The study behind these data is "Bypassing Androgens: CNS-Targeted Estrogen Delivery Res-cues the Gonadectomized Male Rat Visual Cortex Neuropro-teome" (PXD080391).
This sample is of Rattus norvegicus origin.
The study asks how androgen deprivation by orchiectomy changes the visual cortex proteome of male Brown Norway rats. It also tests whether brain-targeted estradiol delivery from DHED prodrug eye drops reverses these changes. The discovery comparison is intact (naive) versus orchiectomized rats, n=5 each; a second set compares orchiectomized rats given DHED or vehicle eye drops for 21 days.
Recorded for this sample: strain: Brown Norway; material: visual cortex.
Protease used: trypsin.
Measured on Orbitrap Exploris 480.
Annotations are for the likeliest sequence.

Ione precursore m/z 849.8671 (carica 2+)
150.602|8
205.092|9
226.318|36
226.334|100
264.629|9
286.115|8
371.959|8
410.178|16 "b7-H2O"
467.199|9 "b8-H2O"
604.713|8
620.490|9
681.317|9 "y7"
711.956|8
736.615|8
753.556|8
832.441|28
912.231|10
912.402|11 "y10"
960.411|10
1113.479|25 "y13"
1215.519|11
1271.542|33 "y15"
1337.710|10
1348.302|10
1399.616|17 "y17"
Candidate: GGGGAGAGTGGSGSSSGSSTSR, probability 60%